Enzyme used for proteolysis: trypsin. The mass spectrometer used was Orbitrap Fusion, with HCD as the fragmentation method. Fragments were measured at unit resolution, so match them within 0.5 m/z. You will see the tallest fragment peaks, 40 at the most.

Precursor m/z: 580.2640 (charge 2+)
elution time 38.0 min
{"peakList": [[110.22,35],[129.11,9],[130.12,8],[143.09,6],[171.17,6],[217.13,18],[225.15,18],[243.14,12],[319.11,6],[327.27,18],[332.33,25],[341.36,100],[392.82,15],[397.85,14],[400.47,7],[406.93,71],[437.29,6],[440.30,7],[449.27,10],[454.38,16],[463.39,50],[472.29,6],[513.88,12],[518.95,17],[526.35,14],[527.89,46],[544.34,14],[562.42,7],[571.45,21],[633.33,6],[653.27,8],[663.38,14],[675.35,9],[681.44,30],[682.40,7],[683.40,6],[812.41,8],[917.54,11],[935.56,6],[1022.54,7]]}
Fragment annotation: 935.56: y8 | 1022.54: y9 | 225.15: b2 | 544.34: b5 | 681.44: b6 | 341.36: b6++ | 812.41: b7 | 406.93: b7++ | 463.39: b8++ | 527.89: b9++ | 217.13: y2-H2O | 917.54: y8-H2O | 526.35: b5-H2O | 663.38: b6-H2O | 571.45: p-H2O++ | 682.40: b6 13C
Best candidate: HSFATHMLES, confident
Modifications: none
Formula: C50H74N14O16S
Monoisotopic mass: 1158.5128 Da
Error: +0.6 ppm
Explained intensity: 62%
Bonds covered: 7 of 9
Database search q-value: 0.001
Precursor neutral mass: 1158.513 Da
Peptide ends: one end was not made by the enzyme
Stretches of unproven order: F3-T5